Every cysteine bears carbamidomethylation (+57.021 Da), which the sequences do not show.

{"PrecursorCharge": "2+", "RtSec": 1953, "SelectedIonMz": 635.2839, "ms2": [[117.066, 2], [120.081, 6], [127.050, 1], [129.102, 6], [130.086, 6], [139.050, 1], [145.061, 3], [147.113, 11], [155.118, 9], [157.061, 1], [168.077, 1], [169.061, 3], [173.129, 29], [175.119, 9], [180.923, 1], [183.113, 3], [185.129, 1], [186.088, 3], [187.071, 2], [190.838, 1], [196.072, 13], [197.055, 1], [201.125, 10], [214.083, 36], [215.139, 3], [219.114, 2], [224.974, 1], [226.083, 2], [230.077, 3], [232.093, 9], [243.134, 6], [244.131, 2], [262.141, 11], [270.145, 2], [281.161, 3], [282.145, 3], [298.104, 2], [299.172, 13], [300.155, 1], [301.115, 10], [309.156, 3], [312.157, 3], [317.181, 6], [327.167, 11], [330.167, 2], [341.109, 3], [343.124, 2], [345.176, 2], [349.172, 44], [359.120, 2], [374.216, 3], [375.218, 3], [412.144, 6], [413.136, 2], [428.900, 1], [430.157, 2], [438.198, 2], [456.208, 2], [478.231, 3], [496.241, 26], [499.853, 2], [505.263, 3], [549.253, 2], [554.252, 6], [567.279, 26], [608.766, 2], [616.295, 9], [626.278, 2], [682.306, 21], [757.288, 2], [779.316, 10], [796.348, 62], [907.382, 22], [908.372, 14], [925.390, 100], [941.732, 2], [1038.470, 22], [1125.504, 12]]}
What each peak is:
* 925.390 = y8
* 796.348 = y7
* 349.172 = y3
* 214.083 = b3-H2O
* 173.129 = int(SL-CO)
* 496.241 = y4
* 567.279 = y5
* 1038.470 = y9
* 907.382 = y8-H2O
* 682.306 = y6
* 908.372 = y8-NH3
* 1125.504 = y10
* 327.167 = b4-H2O
* 262.141 = y2
* 147.113 = y1
* 201.125 = int(SL)
* 301.115 = int(NDA)
* 779.316 = y7-NH3
* 232.093 = b3
* 243.134 = int(LE)
* 129.102 = y1-H2O
* 120.081 = imm(F)
* 130.086 = y1-NH3
* 554.252 = y10-H2O^2
* 317.181 = a4
* 312.157 = int(SLE-H2O)
* 145.061 = b2
* 215.139 = int(LE-CO)
* 341.109 = int(END-H2O)
* 230.077 = int(ND)
* 183.113 = int(SL-H2O)
* 478.231 = y4-H2O
* 117.066 = a2
* 359.120 = int(END)
* 456.208 = b5-H2O
* 626.278 = parent-H2O^2
* 345.176 = b4
* 219.114 = int(AF)
* 430.157 = int(ENDA)
* 330.167 = int(SLE)
* 187.071 = int(DA)
* 244.131 = y2-H2O
* 127.050 = b2-H2O
Likeliest peptide: GSSLENDAFSDK (confidence 99%)
Modified residues: none; Formula: C52H80N14O23; Share of listed intensity explained: 83%; Cleavages seen: 10 of 11; Source protein: Oxysterol-binding protein-related protein 5 (OSBPL5, Q9H0X9); Location: 292-303; Observed mass: 1268.553 Da

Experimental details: Sampled organism(s): Homo sapiens. Fragmentation = HCD.